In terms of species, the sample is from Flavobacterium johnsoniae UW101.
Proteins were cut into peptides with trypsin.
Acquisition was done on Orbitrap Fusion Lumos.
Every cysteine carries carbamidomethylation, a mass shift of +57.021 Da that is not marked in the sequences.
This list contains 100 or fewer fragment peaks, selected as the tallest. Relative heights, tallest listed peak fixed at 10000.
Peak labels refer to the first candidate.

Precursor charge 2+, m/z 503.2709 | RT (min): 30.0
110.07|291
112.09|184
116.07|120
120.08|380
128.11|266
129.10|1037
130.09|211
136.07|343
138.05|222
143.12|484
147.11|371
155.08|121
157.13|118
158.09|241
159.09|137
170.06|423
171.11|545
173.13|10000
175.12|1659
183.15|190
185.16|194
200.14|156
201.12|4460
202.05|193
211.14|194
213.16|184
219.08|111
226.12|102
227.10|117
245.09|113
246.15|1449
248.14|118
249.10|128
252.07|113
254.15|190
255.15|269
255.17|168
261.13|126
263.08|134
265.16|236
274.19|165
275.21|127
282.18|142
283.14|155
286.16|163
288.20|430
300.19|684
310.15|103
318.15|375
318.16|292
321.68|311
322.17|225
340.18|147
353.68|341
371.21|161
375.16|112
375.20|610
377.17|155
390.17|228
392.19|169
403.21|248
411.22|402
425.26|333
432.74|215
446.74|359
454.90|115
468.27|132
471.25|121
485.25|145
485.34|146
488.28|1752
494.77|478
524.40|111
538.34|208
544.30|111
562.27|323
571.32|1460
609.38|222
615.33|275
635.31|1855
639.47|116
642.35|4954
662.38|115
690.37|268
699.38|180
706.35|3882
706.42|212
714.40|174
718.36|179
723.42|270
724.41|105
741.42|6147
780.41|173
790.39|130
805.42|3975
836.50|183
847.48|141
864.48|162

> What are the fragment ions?
175.12 y1 | 246.15 y2 | 375.20 y3 | 488.28 y4 | 635.31 y5 | 318.16 y5++ | 706.35 y6 | 353.68 y6++ | 805.42 y7 | 403.21 y7++ | 201.12 b2 | 300.19 b3 | 158.09 y1-NH3 | 471.25 y4-NH3 | 571.32 y5-CH4SO | 286.16 y5-CH4SO++ | 642.35 y6-CH4SO | 321.68 y6-CH4SO++ | 741.42 y7-CH4SO | 371.21 y7-CH4SO++ | 282.18 b3-H2O | 173.13 a2 | 143.12 internal VA-CO | 171.11 internal VA | 185.16 internal IV-CO | 213.16 internal IV | 219.08 internal AM(ox) | 261.13 internal M(ox)L | 318.15 internal VAM(ox) | 390.17 internal M(ox)LE | 112.09 R-NH3 immonium

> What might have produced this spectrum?
SIVAM(ox)LEAR [99%]